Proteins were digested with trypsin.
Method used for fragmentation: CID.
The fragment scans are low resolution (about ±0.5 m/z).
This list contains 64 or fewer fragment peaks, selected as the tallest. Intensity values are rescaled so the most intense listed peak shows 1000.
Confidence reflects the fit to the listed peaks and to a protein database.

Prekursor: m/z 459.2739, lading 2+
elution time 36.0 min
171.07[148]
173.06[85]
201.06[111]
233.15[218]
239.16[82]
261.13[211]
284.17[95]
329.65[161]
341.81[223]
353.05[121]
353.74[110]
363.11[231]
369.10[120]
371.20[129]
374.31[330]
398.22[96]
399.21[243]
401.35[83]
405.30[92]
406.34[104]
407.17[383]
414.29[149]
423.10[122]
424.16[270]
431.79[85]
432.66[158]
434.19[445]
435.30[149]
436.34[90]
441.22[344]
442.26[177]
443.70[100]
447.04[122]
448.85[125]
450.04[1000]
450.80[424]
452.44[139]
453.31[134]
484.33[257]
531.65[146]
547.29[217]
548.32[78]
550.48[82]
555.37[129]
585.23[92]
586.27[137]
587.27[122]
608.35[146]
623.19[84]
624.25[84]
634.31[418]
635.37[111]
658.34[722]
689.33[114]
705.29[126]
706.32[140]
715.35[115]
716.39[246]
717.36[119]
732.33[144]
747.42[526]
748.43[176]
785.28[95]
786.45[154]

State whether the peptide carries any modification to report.
None to report.

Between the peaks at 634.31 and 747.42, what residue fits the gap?
Measured gap 113.11 versus residue mass 113.08: a match to leucine or isoleucine (L/I).

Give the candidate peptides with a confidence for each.
VALSLATSR (99%)

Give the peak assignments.
b2 at 171.07, b3 at 284.17, y3 at 363.11, b4 at 371.20, y7²⁺ at 374.31, y4 at 434.19, y4 iso1 at 435.30, parent-H2O²⁺ at 450.04, b5 at 484.33, y5 at 547.29, y5 iso1 at 548.32, b6 at 555.37, y6 at 634.31, y6 iso1 at 635.37, y7 at 747.42, y7 iso1 at 748.43

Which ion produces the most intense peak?
m/z 450.04 is parent-H2O²⁺: the whole peptide after loss of water.

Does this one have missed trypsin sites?
No missed sites.

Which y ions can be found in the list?
y3, y4, y5, y6 and y7.

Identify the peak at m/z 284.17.
That peak, m/z 284.17, is b3: the first 3 residues (VAL), charge 1+.